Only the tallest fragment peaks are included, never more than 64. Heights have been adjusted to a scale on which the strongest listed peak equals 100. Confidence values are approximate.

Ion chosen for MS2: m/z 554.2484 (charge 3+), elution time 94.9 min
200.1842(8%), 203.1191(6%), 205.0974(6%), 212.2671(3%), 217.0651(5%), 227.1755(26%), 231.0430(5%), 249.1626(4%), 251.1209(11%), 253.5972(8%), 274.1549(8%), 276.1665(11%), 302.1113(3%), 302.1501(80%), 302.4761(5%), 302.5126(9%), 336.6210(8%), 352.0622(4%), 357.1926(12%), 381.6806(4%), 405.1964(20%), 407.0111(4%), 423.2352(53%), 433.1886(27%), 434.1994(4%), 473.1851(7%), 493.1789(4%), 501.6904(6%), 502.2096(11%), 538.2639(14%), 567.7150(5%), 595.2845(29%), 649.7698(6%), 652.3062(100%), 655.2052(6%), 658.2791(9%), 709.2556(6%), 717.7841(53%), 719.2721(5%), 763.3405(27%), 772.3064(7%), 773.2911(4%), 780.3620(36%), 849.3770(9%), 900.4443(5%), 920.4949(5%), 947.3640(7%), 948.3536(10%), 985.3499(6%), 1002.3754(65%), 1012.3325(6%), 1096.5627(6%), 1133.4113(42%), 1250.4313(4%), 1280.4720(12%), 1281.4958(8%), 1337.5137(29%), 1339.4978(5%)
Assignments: 276.1665 y2 +TR, 423.2352 y3 +F, 538.2639 y4 +D, 595.2845 y5 +G, 652.3062 y6 +G, 780.3620 y7 +Q, 1002.3754 y8 +C(cys), 501.6904 y8(2+), 1133.4113 y9 +M, 1280.4720 y10 +F, 1337.5137 y11 +G, 717.7841 y12(2+) +P, 227.1755 b2 +II, 203.1191 y3-H2O(2+), 763.3405 y7-NH3, 381.6806 y7-H2O(2+), 985.3499 y8-NH3, 493.1789 y8-NH3(2+), 205.0974 int GF, 302.1501 int PGF, 433.1886 int PGFM, 655.2052 int PGFMC(cys)
Assignment: IIPGFMC(cys)QGGDFTR (probable)
Elemental formula: C71H109N19O21S3 | Calculated monoisotopic mass: 1659.7208 Da | Share of listed intensity explained: 72% | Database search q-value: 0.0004 | Precursor neutral mass: 1659.723 Da

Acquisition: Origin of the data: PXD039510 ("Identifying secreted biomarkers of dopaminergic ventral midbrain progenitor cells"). Source organism: Homo sapiens. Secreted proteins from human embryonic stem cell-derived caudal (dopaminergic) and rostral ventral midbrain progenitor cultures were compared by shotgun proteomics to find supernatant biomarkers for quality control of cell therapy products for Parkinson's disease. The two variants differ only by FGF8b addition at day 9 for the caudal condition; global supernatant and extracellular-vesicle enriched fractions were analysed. Recorded for this sample: method: label-free LC-MS/MS, Q Exactive HF-X. The peptides come from proteins digested with trypsin. Fragment ions were generated by HCD.